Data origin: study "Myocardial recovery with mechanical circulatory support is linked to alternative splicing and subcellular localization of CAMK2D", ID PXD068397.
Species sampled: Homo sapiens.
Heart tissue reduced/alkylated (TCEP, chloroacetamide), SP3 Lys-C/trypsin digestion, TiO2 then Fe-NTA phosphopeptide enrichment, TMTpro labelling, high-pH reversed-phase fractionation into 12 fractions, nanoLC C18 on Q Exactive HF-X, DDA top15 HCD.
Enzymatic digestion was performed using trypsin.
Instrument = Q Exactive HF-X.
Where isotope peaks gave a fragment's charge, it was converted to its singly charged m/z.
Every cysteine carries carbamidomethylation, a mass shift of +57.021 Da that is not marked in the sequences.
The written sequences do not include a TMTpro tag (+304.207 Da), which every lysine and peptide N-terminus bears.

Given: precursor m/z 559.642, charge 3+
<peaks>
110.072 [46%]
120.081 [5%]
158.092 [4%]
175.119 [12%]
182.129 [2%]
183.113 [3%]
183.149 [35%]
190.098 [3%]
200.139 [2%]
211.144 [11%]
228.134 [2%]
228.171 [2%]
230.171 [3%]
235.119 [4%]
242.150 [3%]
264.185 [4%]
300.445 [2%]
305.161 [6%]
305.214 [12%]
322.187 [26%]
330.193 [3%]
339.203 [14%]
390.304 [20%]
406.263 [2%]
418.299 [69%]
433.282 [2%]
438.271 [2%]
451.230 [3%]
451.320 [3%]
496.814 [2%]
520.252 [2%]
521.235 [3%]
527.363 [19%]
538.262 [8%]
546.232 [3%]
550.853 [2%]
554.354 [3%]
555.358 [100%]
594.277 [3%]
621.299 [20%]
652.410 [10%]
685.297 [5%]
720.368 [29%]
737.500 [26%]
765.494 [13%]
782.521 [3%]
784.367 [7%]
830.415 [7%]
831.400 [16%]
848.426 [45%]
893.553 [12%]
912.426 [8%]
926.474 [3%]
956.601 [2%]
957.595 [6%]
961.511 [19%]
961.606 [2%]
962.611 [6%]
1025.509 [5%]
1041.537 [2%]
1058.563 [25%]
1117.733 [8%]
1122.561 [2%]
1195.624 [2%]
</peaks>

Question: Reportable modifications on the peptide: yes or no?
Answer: Yes, the peptide is modified: oxidation on M7.

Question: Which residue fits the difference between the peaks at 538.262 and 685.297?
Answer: Peak-to-peak difference 147.035; matches methionine (M) with oxidation, residue mass 147.035.

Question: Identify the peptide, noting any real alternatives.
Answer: IHPLQVM[Oxidation]SEFR
ID confidence: almost certain, 99%

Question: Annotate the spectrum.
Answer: 110.072 -> imm. H, 120.081 -> imm. F, 158.092 -> y1-NH3, 175.119 -> y1, 183.149 -> int(PL-CO), 200.139 -> int(QV-CO), 211.144 -> int(PL), 228.134 -> int(QV), 235.119 -> int(HP), 242.150 -> int(LQ), 305.161 -> y2-NH3, 305.214 -> intact tag, 322.187 -> y2, 339.203 -> int(PLQ), 390.304 -> a1, 418.299 -> b1, 438.271 -> b5-H2O^2, 451.230 -> y3, 496.814 -> b6^2, 520.252 -> y4-H2O, 521.235 -> y4-NH3, 527.363 -> a2, 538.262 -> y4, 555.358 -> b2, 621.299 -> y5-CH4SO, 652.410 -> b3, 685.297 -> y5, 720.368 -> y6-CH4SO, 737.500 -> a4, 765.494 -> b4, 784.367 -> y6, 848.426 -> y7-CH4SO, 893.553 -> b5, 912.426 -> y7, 961.511 -> y8-CH4SO, 1025.509 -> y8, 1058.563 -> y9-CH4SO, 1122.561 -> y9, 1195.624 -> y10-CH4SO

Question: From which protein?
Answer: Catenin alpha-3 (CTNNA3, Q9UI47), residues 880 to 890.

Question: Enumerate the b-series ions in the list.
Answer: b1, b2, b3, b4, b5 and b6.